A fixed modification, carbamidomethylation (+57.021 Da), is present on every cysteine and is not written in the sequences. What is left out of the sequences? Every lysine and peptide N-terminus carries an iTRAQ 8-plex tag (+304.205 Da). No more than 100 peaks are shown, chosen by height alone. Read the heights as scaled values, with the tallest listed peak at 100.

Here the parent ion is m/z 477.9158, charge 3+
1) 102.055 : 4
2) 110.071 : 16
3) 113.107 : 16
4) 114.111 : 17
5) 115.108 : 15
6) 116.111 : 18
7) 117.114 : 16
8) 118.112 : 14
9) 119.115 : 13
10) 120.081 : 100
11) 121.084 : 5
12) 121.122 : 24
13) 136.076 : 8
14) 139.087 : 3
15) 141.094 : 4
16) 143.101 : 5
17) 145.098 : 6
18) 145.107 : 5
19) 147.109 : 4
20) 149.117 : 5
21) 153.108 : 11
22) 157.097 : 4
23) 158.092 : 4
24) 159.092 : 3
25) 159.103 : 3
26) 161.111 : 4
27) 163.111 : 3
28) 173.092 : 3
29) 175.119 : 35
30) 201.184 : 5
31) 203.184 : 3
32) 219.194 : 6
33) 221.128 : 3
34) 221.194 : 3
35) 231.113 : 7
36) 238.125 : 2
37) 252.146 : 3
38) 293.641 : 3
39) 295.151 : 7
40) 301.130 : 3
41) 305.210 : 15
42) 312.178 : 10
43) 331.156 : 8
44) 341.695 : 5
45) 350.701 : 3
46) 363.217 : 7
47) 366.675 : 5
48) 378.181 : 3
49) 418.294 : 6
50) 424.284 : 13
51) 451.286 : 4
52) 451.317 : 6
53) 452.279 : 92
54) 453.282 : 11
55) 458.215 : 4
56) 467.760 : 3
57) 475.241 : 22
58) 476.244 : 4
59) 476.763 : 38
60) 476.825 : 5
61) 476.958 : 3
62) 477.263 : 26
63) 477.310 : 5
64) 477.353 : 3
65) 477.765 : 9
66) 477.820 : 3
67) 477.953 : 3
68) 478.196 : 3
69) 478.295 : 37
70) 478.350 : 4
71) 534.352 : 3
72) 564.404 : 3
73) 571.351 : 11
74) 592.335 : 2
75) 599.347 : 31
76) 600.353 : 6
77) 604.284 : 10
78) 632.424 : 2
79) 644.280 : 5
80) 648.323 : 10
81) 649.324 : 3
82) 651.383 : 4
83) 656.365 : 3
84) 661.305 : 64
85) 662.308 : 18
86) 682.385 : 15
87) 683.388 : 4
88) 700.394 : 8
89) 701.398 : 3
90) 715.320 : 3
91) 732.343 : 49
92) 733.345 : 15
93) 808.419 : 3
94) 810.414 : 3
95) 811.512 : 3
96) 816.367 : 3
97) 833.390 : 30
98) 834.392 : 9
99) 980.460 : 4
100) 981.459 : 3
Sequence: FFTAGEYHR
Reliability: confident, 99%
Elemental formula: C60[13C]7H94N17[15N]O17; Calculated monoisotopic mass: 1430.7250 Da; Mass error: +0.4 ppm; Bonds covered: 8 of 8; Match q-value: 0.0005; Observed mass: 1430.726 Da; Residues the ladder does not order: none
Ions assigned: 102.055 (imm(E)), 110.071 (imm(H)), 113.107 (tag reporter), 114.111 (tag reporter), 115.108 (tag reporter), 116.111 (tag reporter), 117.114 (tag reporter), 118.112 (tag reporter), 119.115 (tag reporter), 121.122 (tag reporter), 136.076 (imm(Y)), 145.098 (TA-CO internal), 158.092 (y1-NH3), 173.092 (TA internal), 175.119 (y1), 238.125 (y3++), 293.641 (y4-H2O++), 295.151 (y2-NH3), 301.130 (YH internal), 305.210 (whole tag), 312.178 (y2), 331.156 (y5++), 366.675 (y6++), 424.284 (a1), 452.279 (b1), 453.282 (b1 M+1), 458.215 (y3-NH3), 475.241 (y3), 476.244 (y3 M+1), 571.351 (a2), 599.347 (b2), 600.353 (b2 M+1), 604.284 (y4), 644.280 (y5-NH3), 661.305 (y5), 662.308 (y5 M+1), 682.385 (b3-H2O), 683.388 (b3-H2O M+1), 700.394 (b3), 701.398 (b3 M+1), 715.320 (y6-NH3), 732.343 (y6), 733.345 (y6 M+1), 816.367 (y7-NH3), 833.390 (y7), 834.392 (y7 M+1), 980.460 (y8), 981.459 (y8 M+1)

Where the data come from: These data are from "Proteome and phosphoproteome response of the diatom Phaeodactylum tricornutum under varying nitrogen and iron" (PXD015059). Taxonomy: Phaeodactylum tricornutum. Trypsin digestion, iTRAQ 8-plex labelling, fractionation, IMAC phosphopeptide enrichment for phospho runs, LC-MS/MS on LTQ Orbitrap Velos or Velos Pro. Sample conditions: material: cells. The protease here was trypsin. Data acquired on LTQ Orbitrap Velos.